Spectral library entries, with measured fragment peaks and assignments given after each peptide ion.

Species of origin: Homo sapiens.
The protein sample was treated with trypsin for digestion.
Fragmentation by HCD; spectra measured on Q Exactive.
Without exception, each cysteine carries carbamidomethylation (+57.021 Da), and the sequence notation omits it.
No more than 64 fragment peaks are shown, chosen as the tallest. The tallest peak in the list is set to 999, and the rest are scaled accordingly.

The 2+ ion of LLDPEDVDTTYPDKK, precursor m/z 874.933
102.055 26 immonium E
129.102 105 y1-H2O+
130.086 30 y1-NH3+
147.113 67 y1+
156.403 25
185.092 55 DP-CO internal
199.108 76 PE-CO internal
199.180 473 a2+
213.087 72 DP internal
227.102 114 PE internal
227.175 225 b2+
229.118 28 LD internal
257.197 34 y2-H2O+
275.207 256 y2+
341.181 149 PDK internal
342.129 259 DPE internal
342.202 257 b3+
390.234 30 y3+
413.202 52
441.197 98 PEDV internal
457.156 167 DPED internal
469.277 44 y4-H2O+
487.287 567 y4+
504.244 25 YPDK internal
528.228 26
556.224 192 PEDVD internal
639.261 36
650.349 157 y5+
655.807 35 y11++
657.269 27 PEDVDT internal
669.308 27
671.251 43
683.322 30 b6+
686.323 32
695.331 85 y12-H2O++
704.334 999 y12++
740.307 36
751.397 98 y6+
752.843 36 y13-H2O++
758.317 27
761.847 250 y13++
772.294 23
782.391 48 b7+
818.386 23 y14++
852.444 235 y7+
855.334 24
885.362 24
903.370 63
921.381 55
949.462 32 y8-H2O+
967.471 385 y8+
1018.395 43
1036.407 41
1066.539 223 y9+
1133.460 79
1163.554 25 y10-H2O+
1181.566 335 y10+
1261.559 28
1292.599 36 y11-H2O+
1310.610 155 y11+
1389.651 54 y12-H2O+
1407.661 629 y12+
1504.678 31 y13-H2O+
1522.687 243 y13+
Estimated probability: 0.99